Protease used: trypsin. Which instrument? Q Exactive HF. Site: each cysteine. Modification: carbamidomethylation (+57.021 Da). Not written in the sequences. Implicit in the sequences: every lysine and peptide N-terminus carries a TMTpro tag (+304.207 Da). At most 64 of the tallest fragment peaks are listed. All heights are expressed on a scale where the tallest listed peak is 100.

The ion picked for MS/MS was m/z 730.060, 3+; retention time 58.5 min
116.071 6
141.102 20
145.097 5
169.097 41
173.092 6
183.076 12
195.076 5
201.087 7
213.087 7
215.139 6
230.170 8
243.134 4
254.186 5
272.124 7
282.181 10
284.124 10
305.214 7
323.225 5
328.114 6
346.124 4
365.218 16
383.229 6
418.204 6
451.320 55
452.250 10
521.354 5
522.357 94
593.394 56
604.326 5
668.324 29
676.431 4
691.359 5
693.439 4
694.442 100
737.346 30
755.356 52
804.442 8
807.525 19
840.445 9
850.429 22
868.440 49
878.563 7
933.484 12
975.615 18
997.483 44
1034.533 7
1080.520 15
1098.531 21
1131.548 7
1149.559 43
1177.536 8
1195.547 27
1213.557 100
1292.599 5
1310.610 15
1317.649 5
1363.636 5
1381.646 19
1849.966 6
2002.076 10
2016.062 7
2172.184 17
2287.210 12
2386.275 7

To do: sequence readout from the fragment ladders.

A precursor at m/z 730.060 with charge 3+ means a neutral mass of 2187.158 Da.

y ions read from the C-terminal end; the starting point is water plus a proton (19.018):
y1 451.320: +432.302 = K(+304.21)
y2 522.357: +71.037 = A
y3 593.394: +71.037 = A
y4 694.442: +101.048 = T
y5 807.525: +113.083 = L/I
y6 878.563: +71.038 = A
y7 975.615: +97.052 = P
Intact peptide (MH+) less the final y ion: 1212.55 = unidentified residues

The b-ion series, read from the N-terminus, with a start of 1.007 (one proton):
b1 452.250: +451.243 = M(+15.99) with the terminal +304.21
b3 668.324: +216.074 = maybe D + T, or E + S; order not shown
b4 755.356: +87.032 = S
b5 868.440: +113.084 = L/I
b6 997.483: +129.043 = E
b7 1098.531: +101.048 = T
b8 1213.557: +115.026 = D
b9 1310.610: +97.053 = P
b10 1381.646: +71.036 = A

Result: M[Oxidation][216.074 Da]SLETDPALTAAK, incomplete where a mass is shown. Mass does not tell L from I, so L stands for either.

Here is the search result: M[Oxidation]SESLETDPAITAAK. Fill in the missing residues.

SE accounts for the 216.074 gap (calc. 216.075).
Its calculated mass is 2187.159 Da, and the precursor gives 2187.158.

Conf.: 99%
Identified fragments: internal PA-CO = 141.102 | internal TA-CO = 145.097 | internal PA = 169.097 | internal TA = 173.092 | internal DP = 213.087 | internal IT = 215.139 | internal LE = 243.134 | internal PAI = 282.181 | internal DPA = 284.124 | cleaved tag = 305.214 | internal ETD-H2O = 328.114 | internal ETD = 346.124 | internal PAIT = 383.229 | y1 = 451.320 | b1 = 452.250 | y2 = 522.357 | y3 = 593.394 | b3-CH4SO = 604.326 | b3 = 668.324 | y4-H2O = 676.431 | b4-CH4SO = 691.359 | y4 = 694.442 | b4-H2O = 737.346 | b4 = 755.356 | b5-CH4SO = 804.442 | y5 = 807.525 | a5 = 840.445 | b5-H2O = 850.429 | b5 = 868.440 | y6 = 878.563 | b6-CH4SO = 933.484 | y7 = 975.615 | b6 = 997.483 | b7-CH4SO = 1034.533 | b7-H2O = 1080.520 | b7 = 1098.531 | b8-CH4SO = 1149.559 | b8-H2O = 1195.547 | b8 = 1213.557 | b9-H2O = 1292.599 | b9 = 1310.610 | b10-CH4SO = 1317.649 | b10-H2O = 1363.636 | b10 = 1381.646